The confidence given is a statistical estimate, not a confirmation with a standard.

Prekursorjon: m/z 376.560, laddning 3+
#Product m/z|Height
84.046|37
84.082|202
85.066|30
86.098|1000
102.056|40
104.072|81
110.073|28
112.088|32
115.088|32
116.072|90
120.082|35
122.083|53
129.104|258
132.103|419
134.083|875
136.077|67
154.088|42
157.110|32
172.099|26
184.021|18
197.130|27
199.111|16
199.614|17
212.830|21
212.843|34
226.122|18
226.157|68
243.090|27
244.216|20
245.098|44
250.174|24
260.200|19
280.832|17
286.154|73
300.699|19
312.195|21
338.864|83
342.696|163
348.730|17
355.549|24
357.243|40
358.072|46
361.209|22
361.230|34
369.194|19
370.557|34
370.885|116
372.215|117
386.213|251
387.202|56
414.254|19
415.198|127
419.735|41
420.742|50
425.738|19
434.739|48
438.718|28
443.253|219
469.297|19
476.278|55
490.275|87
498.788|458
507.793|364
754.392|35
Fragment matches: immonium E-H2O 84.046, immonium K-NH3 84.082, immonium L/I 86.098, immonium E 102.056, immonium R-NH3 112.088, y1 132.103, internal PK 226.157, y2 260.200, b2 286.154, y5++ 300.699, b5++ 342.696, y6-NH3++ 348.730, precursor-H2O+++ 370.557, precursor-NH3+++ 370.885, b6++ 386.213, a3 387.202, b3 415.198, b7-H2O++ 425.738, b7++ 434.739, internal RSPK 469.297, b8-NH3++ 490.275, b8++ 498.788, b6-NH3 754.392
Leading candidate: REELRSPKL
How sure: 99%
Modified residues: none | Calculated mass: 1126.6459 Da | Explained intensity: 52% | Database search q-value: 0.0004 | Source protein: Serpin H1 (SERPINH1, P50454)

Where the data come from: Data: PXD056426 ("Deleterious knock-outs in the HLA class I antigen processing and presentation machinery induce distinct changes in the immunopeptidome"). Organism of origin: Homo sapiens. Recorded for this sample: strain: HAP1; material: cultured cells; extract: HLA class I immunopeptides (W6/32 immunoprecipitation). Take into account that no protease digestion was applied to these peptides. Data were collected with HCD fragmentation on Q Exactive HF.